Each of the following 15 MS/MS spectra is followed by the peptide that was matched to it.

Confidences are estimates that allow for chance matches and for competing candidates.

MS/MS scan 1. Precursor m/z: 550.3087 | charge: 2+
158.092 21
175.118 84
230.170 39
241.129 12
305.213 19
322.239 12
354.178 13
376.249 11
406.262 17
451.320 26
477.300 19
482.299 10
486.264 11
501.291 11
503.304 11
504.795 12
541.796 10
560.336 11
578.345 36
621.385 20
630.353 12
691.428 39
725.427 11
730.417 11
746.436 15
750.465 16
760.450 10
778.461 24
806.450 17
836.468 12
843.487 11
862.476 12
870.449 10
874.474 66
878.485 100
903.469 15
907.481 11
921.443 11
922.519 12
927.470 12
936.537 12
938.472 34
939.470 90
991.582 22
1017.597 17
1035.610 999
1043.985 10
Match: [TMTpro]-TATLSM[Oxidation]R
Assignment confidence: strong
Modified residues: a TMTpro tag on the N-terminus and oxidation on M6
Formula: C39[13C]7H83N11[15N]2O15S
Calculated mass: 1098.6028 Da
Labelled peaks: {"175.118": "y(1)", "406.262": "b(1)", "477.300": "b(2)", "578.345": "b(3)", "691.428": "b(4)", "778.461": "b(5)", "158.092": "y(1)-NH3", "630.353": "y(6)-CH4SO", "560.336": "b(3)-H2O", "760.450": "b(5)-H2O", "907.481": "b(6)-H2O", "750.465": "a(5)", "541.796": "precursor-NH3²⁺", "305.213": "cleaved tag"}

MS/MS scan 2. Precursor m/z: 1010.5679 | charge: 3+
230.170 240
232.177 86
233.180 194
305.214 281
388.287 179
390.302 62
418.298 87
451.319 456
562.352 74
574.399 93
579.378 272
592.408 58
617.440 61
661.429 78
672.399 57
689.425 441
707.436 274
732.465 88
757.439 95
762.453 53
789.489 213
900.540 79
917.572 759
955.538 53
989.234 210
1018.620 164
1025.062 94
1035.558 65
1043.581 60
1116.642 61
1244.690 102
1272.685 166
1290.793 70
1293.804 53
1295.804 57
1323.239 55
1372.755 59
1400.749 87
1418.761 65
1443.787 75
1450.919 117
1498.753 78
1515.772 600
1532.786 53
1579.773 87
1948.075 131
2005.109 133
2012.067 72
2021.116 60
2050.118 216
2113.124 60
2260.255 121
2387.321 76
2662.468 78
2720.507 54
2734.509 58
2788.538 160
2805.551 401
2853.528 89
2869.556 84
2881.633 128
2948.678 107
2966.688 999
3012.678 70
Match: [TMTpro]-IRDQM[Oxidation]AATEQDK[TMTpro]TPLQQK[TMTpro]
Assignment confidence: very strong
Modified residues: a TMTpro tag on the N-terminus, oxidation on M5, a TMTpro tag on K12 and a TMTpro tag on K18
Formula: C111[13C]21H224N30[15N]6O41S
Calculated mass: 3028.6797 Da
Protein: Sarcoplasmic/endoplasmic reticulum calcium ATPase 1 (Atp2a1, Q8R429)
Taxon: Mus musculus
Labelled peaks: {"451.319": "y(1)", "579.378": "y(2)", "707.436": "y(3)", "917.572": "y(5)", "1018.620": "y(6)", "1450.919": "y(7)", "418.298": "b(1)", "574.399": "b(2)", "689.425": "b(3)", "1035.558": "b(6)", "1579.773": "b(11)", "2012.067": "b(12)", "2113.124": "b(13)", "562.352": "y(2)-NH3", "900.540": "y(5)-NH3", "672.399": "b(3)-NH3", "1272.685": "b(9)-CH4SO", "1400.749": "b(10)-CH4SO", "1515.772": "b(11)-CH4SO", "1948.075": "b(12)-CH4SO", "2387.321": "b(16)-CH4SO", "390.302": "a(1)", "661.429": "a(3)", "989.234": "precursor-CH4SO³⁺", "305.214": "cleaved tag"}

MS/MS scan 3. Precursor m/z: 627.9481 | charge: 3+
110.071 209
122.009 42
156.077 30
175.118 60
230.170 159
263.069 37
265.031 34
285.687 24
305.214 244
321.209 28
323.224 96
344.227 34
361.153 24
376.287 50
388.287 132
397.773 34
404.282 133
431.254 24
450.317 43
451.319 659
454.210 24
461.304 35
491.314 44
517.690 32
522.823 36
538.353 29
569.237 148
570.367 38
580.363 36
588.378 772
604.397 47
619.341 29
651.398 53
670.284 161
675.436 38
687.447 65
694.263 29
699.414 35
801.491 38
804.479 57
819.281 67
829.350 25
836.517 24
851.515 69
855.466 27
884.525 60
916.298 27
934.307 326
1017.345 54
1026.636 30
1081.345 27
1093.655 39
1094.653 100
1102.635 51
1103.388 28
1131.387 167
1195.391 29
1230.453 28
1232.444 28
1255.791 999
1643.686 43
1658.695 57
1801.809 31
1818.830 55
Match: [+304.2071]-C[+45.9877]DTC[+45.9877]DM[+15.9949]NVHK[+304.2071]
Assignment confidence: strong
Protein: Protein kinase C alpha type (Prkca, P20444)
Taxon: Mus musculus
Labelled peaks: {"451.319": "y(1)", "588.378": "y(2)", "687.447": "y(3)", "344.227": "y(3)²⁺", "801.491": "y(4)", "454.210": "b(1)", "569.237": "b(2)", "670.284": "b(3)", "819.281": "b(4)", "934.307": "b(5)", "1081.345": "b(6)", "1195.391": "b(7)", "570.367": "y(2)-H2O", "884.525": "y(5)-CH4SO", "916.298": "b(5)-H2O", "1017.345": "b(6)-CH4SO", "1131.387": "b(7)-CH4SO", "1230.453": "b(8)-CH4SO", "263.069": "int. DM[+15.9949]", "265.031": "int. C[+45.9877]D", "361.153": "int. M[+15.9949]NV", "110.071": "Imm-H", "305.214": "cleaved tag"}

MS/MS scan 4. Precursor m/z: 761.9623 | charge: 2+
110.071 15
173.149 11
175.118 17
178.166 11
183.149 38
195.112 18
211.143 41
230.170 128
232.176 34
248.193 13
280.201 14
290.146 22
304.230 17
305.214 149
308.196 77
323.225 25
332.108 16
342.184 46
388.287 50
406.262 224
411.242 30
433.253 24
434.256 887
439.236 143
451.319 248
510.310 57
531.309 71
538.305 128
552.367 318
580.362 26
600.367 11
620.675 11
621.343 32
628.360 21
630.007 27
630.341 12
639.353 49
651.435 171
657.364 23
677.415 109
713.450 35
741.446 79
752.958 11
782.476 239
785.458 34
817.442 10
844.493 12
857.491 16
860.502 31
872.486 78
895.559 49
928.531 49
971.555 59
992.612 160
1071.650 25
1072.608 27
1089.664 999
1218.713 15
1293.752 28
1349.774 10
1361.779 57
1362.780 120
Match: [TMTpro]-EPPIMVTK[TMTpro]
Assignment confidence: very strong
Modified residues: a TMTpro tag on the N-terminus and a TMTpro tag on K8
Formula: C57[13C]14H121N11[15N]4O18S
Calculated mass: 1521.9086 Da
Protein: Myosin-binding protein C, slow-type (Mybpc1, A0A571BEN1)
Taxon: Mus musculus
Labelled peaks: {"451.319": "y(1)", "552.367": "y(2)", "651.435": "y(3)", "782.476": "y(4)", "895.559": "y(5)", "992.612": "y(6)", "1089.664": "y(7)", "434.256": "b(1)", "531.309": "b(2)", "628.360": "b(3)", "741.446": "b(4)", "872.486": "b(5)", "971.555": "b(6)", "1072.608": "b(7)", "1071.650": "y(7)-H2O", "406.262": "a(1)", "600.367": "a(3)", "713.450": "a(4)", "844.493": "a(5)", "752.958": "precursor-H2O²⁺", "183.149": "int. PI-CO", "195.112": "int. PP", "211.143": "int. PI", "308.196": "int. PPI", "342.184": "int. PIM", "439.236": "int. PPIM", "538.305": "int. PPIMV", "639.353": "int. PPIMVT", "305.214": "cleaved tag"}

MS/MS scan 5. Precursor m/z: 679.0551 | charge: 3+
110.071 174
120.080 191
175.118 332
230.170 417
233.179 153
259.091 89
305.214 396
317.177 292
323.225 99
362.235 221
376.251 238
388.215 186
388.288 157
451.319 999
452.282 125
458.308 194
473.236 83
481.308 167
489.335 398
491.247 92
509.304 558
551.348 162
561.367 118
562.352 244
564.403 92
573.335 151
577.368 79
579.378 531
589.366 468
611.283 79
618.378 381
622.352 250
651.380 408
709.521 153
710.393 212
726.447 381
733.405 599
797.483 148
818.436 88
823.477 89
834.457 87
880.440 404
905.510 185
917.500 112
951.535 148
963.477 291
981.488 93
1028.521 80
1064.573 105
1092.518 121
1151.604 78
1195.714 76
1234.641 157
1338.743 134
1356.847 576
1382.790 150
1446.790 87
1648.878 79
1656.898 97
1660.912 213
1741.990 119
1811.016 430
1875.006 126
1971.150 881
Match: [TMTpro]-K[TMTpro]M[Oxidation]SFVNDLTVTR
Assignment confidence: strong
Modified residues: a TMTpro tag on the N-terminus, a TMTpro tag on K1 and oxidation on M2
Formula: C77[13C]14H153N19[15N]4O26S
Calculated mass: 2034.1429 Da
Protein: Adipocyte plasma membrane-associated protein (Apmap, Q9D7N9)
Taxon: Mus musculus
Labelled peaks: {"175.118": "y(1)", "589.366": "y(5)", "818.436": "y(7)", "917.500": "y(8)", "1064.573": "y(9)", "1151.604": "y(10)", "1446.790": "b(7)", "1660.912": "b(9)", "1234.641": "y(11)-CH4SO", "1382.790": "b(7)-CH4SO", "1741.990": "b(10)-H2O", "709.521": "a(1)", "120.080": "Imm-F", "305.214": "cleaved tag"}

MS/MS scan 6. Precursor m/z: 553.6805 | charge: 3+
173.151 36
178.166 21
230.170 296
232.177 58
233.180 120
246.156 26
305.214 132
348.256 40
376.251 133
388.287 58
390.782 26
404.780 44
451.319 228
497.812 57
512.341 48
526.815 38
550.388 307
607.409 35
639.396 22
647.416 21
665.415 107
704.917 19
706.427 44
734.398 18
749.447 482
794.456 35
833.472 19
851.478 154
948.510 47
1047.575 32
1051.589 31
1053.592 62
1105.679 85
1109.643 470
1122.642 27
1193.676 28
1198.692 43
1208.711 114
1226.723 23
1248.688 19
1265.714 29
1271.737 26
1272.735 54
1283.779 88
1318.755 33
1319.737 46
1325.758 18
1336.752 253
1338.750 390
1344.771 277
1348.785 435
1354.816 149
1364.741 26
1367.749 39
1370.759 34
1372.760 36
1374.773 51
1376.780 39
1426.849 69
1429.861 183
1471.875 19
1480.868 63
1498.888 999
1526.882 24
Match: [TMTpro]-AK[TMTpro]GEDVK[TMTpro]
Assignment confidence: very strong
Modified residues: a TMTpro tag on the N-terminus, a TMTpro tag on K2 and a TMTpro tag on K7
Formula: C55[13C]21H130N12[15N]6O21
Calculated mass: 1658.0185 Da
Labelled peaks: {"451.319": "y(1)", "550.388": "y(2)", "665.415": "y(3)", "794.456": "y(4)", "851.478": "y(5)", "1283.779": "y(6)", "376.251": "b(1)", "404.780": "b(2)²⁺", "497.812": "b(4)²⁺", "1109.643": "b(5)", "1208.711": "b(6)", "833.472": "y(5)-H2O", "348.256": "a(1)", "734.398": "int. K[TMTpro]GED", "305.214": "cleaved tag"}

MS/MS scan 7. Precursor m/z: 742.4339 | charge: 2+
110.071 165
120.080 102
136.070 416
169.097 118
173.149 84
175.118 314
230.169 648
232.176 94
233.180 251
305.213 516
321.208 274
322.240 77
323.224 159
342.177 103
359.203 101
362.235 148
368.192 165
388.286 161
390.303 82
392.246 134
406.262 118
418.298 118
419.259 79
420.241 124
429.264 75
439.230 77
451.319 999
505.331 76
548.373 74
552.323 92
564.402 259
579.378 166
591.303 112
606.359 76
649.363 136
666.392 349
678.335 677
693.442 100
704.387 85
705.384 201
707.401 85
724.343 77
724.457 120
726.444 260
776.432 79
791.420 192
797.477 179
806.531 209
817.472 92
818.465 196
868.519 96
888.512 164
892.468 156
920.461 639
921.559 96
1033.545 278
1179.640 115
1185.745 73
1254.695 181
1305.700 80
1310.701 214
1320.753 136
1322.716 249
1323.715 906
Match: [TMTpro]-GSNDLEIK[TMTpro]
Assignment confidence: very strong
Modified residues: a TMTpro tag on the N-terminus and a TMTpro tag on K8
Formula: C52[13C]14H112N12[15N]4O21
Calculated mass: 1482.8539 Da
Protein: Collagen alpha-2(V) chain (Col5a2, Q3U962)
Taxon: Mus musculus
Labelled peaks: {"451.319": "y(1)", "564.402": "y(2)", "693.442": "y(3)", "806.531": "y(4)", "921.559": "y(5)", "362.235": "b(1)", "678.335": "b(4)", "791.420": "b(5)", "920.461": "b(6)", "1033.545": "b(7)", "892.468": "a(6)", "305.213": "cleaved tag"}

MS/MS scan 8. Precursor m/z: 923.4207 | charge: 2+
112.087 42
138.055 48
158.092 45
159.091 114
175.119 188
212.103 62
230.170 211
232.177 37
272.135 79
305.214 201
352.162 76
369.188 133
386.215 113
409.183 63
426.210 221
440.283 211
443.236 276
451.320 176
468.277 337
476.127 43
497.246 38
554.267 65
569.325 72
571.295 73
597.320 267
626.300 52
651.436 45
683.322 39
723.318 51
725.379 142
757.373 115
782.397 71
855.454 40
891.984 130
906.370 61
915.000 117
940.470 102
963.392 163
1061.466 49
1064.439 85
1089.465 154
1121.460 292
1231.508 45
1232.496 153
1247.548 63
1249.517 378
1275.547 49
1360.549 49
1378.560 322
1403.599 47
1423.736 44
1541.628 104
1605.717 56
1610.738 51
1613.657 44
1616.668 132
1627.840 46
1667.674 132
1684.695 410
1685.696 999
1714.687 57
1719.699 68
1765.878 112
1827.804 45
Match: [+304.2071]-YEQGTGC[+45.9877]WQGPNR
Assignment confidence: strong
Protein: Glucosidase 2 subunit beta (Prkcsh, O08795)
Taxon: Mus musculus
Labelled peaks: {"175.119": "y(1)", "386.215": "y(3)", "443.236": "y(4)", "571.295": "y(5)", "757.373": "y(6)", "906.370": "y(7)", "963.392": "y(8)", "1064.439": "y(9)", "1121.460": "y(10)", "1249.517": "y(11)", "1378.560": "y(12)", "468.277": "b(1)", "597.320": "b(2)", "725.379": "b(3)", "782.397": "b(4)", "940.470": "b(6)", "1089.465": "b(7)", "1275.547": "b(8)", "1403.599": "b(9)", "158.092": "y(1)-NH3", "272.135": "y(2)-NH3", "369.188": "y(3)-NH3", "426.210": "y(4)-NH3", "554.267": "y(5)-NH3", "1231.508": "y(11)-H2O", "1232.496": "y(11)-NH3", "1360.549": "y(12)-H2O", "440.283": "a(1)", "569.325": "a(2)", "1061.466": "a(7)", "1247.548": "a(8)", "212.103": "int. PN", "112.087": "Imm-R-NH3", "159.091": "Imm-W", "305.214": "cleaved tag"}

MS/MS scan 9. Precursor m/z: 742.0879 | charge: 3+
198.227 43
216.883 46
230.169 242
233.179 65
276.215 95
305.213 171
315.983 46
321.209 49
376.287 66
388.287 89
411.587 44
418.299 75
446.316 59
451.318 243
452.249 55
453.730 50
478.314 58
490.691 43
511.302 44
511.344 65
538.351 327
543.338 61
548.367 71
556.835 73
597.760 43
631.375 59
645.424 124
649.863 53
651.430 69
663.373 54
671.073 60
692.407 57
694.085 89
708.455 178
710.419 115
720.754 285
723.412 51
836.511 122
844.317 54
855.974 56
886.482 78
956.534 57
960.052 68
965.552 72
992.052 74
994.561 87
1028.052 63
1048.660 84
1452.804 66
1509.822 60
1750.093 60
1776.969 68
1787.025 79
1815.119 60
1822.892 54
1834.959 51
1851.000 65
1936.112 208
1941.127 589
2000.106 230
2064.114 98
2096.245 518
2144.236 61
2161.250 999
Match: [TMTpro]-M[Oxidation]K[TMTpro]VEM[Oxidation]EQGLSK[TMTpro]
Assignment confidence: very strong
Modified residues: a TMTpro tag on the N-terminus, oxidation on M1, a TMTpro tag on K2, oxidation on M5 and a TMTpro tag on K11
Formula: C77[13C]21H169N17[15N]6O29S2
Calculated mass: 2223.2425 Da
Protein: Hexokinase-2 (Hk2, O08528)
Taxon: Mus musculus
Labelled peaks: {"451.318": "y(1)", "538.351": "y(2)", "651.430": "y(3)", "708.455": "y(4)", "836.511": "y(5)", "965.552": "y(6)", "452.249": "b(1)", "556.835": "b(4)²⁺", "1048.660": "b(4)-CH4SO", "1452.804": "b(7)-CH4SO", "1509.822": "b(8)-CH4SO", "720.754": "precursor-CH4SO³⁺", "305.213": "cleaved tag"}

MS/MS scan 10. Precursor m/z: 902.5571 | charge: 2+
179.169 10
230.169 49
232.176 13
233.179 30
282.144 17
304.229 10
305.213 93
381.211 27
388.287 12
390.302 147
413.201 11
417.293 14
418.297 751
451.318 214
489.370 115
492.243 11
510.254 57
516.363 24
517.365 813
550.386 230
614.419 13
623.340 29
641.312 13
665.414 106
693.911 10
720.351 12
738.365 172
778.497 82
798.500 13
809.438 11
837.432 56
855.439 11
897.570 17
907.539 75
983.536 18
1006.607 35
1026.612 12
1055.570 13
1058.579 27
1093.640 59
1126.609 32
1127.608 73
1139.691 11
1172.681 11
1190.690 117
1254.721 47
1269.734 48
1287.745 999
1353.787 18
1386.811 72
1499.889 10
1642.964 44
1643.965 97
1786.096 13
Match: [TMTpro]-LVPPSVELDVK[TMTpro]
Assignment confidence: very strong
Modified residues: a TMTpro tag on the N-terminus and a TMTpro tag on K11
Formula: C71[13C]14H144N14[15N]4O23
Calculated mass: 1803.1003 Da
Protein: Titin (Ttn, A2ASS6)
Taxon: Mus musculus
Labelled peaks: {"451.318": "y(1)", "550.386": "y(2)", "665.414": "y(3)", "778.497": "y(4)", "907.539": "y(5)", "1006.607": "y(6)", "1093.640": "y(7)", "1190.690": "y(8)", "1287.745": "y(9)", "1386.811": "y(10)", "693.911": "y(10)²⁺", "418.297": "b(1)", "517.365": "b(2)", "614.419": "b(3)", "798.500": "b(5)", "897.570": "b(6)", "1026.612": "b(7)", "1139.691": "b(8)", "1254.721": "b(9)", "1353.787": "b(10)", "1172.681": "y(8)-H2O", "1269.734": "y(9)-H2O", "390.302": "a(1)", "489.370": "a(2)", "282.144": "int. PPS", "381.211": "int. VPPS", "413.201": "int. PSVE", "510.254": "int. PPSVE", "623.340": "int. PPSVEL", "641.312": "int. PSVELD", "305.213": "cleaved tag"}

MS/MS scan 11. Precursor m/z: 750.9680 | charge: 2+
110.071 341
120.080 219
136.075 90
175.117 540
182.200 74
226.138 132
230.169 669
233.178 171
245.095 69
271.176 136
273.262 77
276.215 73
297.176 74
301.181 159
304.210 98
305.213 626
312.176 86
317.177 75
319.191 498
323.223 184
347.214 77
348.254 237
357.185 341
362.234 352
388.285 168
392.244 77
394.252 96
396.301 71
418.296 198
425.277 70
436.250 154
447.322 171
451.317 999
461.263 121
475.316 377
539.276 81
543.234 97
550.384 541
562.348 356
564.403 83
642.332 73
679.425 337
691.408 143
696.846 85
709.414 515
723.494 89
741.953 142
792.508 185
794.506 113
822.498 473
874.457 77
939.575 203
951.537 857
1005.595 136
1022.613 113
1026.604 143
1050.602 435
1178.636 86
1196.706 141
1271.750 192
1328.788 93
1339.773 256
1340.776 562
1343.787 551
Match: [TMTpro]-GLSFLEVK[TMTpro]
Assignment confidence: very strong
Modified residues: a TMTpro tag on the N-terminus and a TMTpro tag on K8
Formula: C58[13C]14H119N11[15N]4O18
Calculated mass: 1499.9209 Da
Protein: Neuroguidin (Ngdn, Q9DB96)
Taxon: Mus musculus
Labelled peaks: {"451.317": "y(1)", "550.384": "y(2)", "679.425": "y(3)", "792.508": "y(4)", "939.575": "y(5)", "1026.604": "y(6)", "362.234": "b(1)", "475.316": "b(2)", "562.348": "b(3)", "709.414": "b(4)", "822.498": "b(5)", "951.537": "b(6)", "1050.602": "b(7)", "691.408": "b(4)-H2O", "447.322": "a(2)", "794.506": "a(5)", "1022.613": "a(7)", "741.953": "precursor-H2O²⁺", "120.080": "Imm-F", "305.213": "cleaved tag"}

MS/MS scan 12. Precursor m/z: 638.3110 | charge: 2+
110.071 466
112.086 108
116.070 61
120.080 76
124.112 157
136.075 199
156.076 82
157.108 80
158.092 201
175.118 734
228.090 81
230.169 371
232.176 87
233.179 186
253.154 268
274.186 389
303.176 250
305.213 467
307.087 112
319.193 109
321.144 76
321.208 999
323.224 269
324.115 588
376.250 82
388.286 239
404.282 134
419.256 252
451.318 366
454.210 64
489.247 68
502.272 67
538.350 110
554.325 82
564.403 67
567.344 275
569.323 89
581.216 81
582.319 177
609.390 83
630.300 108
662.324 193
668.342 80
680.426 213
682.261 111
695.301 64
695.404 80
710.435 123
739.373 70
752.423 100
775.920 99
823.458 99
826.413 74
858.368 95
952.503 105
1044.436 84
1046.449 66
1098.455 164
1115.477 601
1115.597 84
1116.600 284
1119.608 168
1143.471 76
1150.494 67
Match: [+304.2071]-NYLGAEC[+45.9877]R
Assignment confidence: strong
Protein: Protein flightless-1 homolog (Flii, Q9JJ28)
Taxon: Mus musculus
Labelled peaks: {"175.118": "y(1)", "324.115": "y(2)", "581.216": "y(5)", "419.256": "b(1)", "582.319": "b(2)", "695.404": "b(3)", "752.423": "b(4)", "823.458": "b(5)", "952.503": "b(6)", "157.108": "y(1)-H2O", "158.092": "y(1)-NH3", "307.087": "y(2)-NH3", "554.325": "a(2)", "112.086": "Imm-R-NH3", "136.075": "Imm-Y", "305.213": "cleaved tag"}

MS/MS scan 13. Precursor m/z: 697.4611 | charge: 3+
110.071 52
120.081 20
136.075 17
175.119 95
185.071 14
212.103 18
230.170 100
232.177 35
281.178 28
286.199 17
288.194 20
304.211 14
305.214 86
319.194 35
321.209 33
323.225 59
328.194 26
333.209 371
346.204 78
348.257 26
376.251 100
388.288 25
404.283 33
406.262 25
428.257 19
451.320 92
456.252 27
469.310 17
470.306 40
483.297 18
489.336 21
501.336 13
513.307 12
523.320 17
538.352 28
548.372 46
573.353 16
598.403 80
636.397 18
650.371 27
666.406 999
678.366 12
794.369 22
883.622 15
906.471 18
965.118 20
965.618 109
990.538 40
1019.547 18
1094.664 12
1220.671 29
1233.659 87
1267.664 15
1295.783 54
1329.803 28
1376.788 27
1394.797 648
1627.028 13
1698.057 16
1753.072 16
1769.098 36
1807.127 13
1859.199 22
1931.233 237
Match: [TMTpro]-VK[TMTpro]EEIK[TMTpro]K[TMTpro]
Assignment confidence: strong
Modified residues: a TMTpro tag on the N-terminus, a TMTpro tag on K2, a TMTpro tag on K6 and a TMTpro tag on K7
Formula: C71[13C]28H172N14[15N]8O24
Calculated mass: 2089.3617 Da
Labelled peaks: {"451.320": "y(1)", "883.622": "y(2)", "404.283": "b(1)", "965.618": "b(3)", "1094.664": "b(4)", "305.214": "cleaved tag"}

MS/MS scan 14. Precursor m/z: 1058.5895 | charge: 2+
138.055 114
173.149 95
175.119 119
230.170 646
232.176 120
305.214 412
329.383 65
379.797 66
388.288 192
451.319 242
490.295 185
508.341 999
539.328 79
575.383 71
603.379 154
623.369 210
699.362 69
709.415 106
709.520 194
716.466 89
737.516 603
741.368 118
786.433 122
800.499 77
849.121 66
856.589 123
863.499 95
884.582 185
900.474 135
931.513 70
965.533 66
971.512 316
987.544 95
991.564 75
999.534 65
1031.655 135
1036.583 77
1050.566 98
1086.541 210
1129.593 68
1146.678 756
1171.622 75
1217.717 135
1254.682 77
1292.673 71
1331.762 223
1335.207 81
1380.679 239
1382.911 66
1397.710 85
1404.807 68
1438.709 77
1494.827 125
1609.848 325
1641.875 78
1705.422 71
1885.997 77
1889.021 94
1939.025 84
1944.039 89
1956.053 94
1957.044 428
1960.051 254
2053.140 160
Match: [TMTpro]-GQILM[Oxidation]PNIGYGSNK[TMTpro]
Assignment confidence: strong
Modified residues: a TMTpro tag on the N-terminus, oxidation on M5 and a TMTpro tag on K14
Formula: C81[13C]14H156N20[15N]4O27S
Calculated mass: 2115.1644 Da
Protein: Large ribosomal subunit protein eL32 (Rpl32, P62911)
Taxon: Mus musculus
Labelled peaks: {"451.319": "y(1)", "709.415": "y(4)", "490.295": "b(2)", "603.379": "b(3)", "716.466": "b(4)", "863.499": "b(5)", "1609.848": "y(12)-NH3", "575.383": "a(3)", "305.214": "cleaved tag"}

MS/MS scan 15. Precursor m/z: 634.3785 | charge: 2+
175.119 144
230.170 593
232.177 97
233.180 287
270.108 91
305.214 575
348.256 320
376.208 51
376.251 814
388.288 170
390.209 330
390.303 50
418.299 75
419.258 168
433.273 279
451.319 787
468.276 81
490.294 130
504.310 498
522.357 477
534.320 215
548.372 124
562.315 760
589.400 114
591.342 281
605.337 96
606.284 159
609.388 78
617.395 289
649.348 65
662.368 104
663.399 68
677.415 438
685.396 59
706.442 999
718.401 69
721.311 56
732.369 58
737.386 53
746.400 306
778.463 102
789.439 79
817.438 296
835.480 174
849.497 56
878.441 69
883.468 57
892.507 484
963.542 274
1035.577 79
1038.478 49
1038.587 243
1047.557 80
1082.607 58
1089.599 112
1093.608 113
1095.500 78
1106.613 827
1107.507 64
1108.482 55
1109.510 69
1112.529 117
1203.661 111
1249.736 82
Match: [TMTpro]-AGEPSAK[TMTpro]
Assignment confidence: very strong
Modified residues: a TMTpro tag on the N-terminus and a TMTpro tag on K7
Formula: C43[13C]14H96N10[15N]4O17
Calculated mass: 1266.7429 Da
Protein: Protein arginine methyltransferase NDUFAF7, mitochondrial (Ndufaf7, Q9CWG8)
Taxon: Mus musculus
Labelled peaks: {"451.319": "y(1)", "522.357": "y(2)", "609.388": "y(3)", "706.442": "y(4)", "835.480": "y(5)", "892.507": "y(6)", "376.251": "b(1)", "433.273": "b(2)", "562.315": "b(3)", "746.400": "b(5)", "817.438": "b(6)", "348.256": "a(1)", "534.320": "a(3)", "718.401": "a(5)", "789.439": "a(6)", "305.214": "cleaved tag"}

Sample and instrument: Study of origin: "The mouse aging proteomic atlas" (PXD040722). The analysed material came from Mus musculus. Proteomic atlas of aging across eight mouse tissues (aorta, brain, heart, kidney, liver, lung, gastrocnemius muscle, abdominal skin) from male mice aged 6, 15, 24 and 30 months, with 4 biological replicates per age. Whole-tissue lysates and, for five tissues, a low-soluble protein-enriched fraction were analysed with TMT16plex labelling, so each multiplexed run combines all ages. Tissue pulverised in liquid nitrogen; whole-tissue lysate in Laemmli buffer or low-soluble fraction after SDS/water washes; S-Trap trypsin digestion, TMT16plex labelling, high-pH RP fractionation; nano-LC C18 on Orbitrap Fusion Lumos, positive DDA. Enzyme used for proteolysis: trypsin. Data acquired on Orbitrap Fusion Lumos.